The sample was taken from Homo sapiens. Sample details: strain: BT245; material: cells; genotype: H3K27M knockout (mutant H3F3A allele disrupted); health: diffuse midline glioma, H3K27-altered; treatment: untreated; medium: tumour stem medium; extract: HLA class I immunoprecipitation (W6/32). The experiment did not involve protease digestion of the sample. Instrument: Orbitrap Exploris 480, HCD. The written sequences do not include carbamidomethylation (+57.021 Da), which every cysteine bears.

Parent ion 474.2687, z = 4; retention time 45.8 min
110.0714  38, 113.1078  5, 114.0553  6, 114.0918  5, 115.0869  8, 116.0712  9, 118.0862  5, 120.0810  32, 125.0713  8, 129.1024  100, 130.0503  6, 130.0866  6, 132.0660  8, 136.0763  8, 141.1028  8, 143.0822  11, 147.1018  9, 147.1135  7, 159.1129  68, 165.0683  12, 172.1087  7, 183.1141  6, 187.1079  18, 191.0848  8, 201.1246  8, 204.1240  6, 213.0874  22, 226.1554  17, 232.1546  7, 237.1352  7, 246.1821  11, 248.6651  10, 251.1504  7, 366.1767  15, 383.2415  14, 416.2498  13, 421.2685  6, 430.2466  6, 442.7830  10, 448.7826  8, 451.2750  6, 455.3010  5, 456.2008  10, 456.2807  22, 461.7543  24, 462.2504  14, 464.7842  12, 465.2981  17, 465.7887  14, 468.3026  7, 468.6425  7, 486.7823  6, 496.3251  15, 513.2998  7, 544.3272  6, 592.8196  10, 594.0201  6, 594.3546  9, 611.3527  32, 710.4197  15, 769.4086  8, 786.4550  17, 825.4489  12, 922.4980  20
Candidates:
1) SVKTPKISMPDVDLHVK [99%]
Mods: none
Elemental formula: C84H144N22O25S
Bonds covered: 11 of 16
Protein: Neuroblast differentiation-associated protein AHNAK (AHNAK, Q09666)
Residues: 691-707
Order not fixed by the main ion series: S1-V2, K3-T4, K6-M9
Fragment assignments:
imm. H 110.0714
y1-H2O 129.1024
y1-NH3 130.0866
y1 147.1135
a2 159.1129
b2 187.1079
y2 246.1821
y4²⁺ 248.6651
internal-DLH 366.1767
y3 383.2415
b4 416.2498
internal-KTPK 455.3010
y8²⁺ 461.7543
b9²⁺ 486.7823
y4 496.3251
b5 513.2998
b11²⁺ 592.8196
y5 611.3527
y6 710.4197
y7 825.4489
y8 922.4980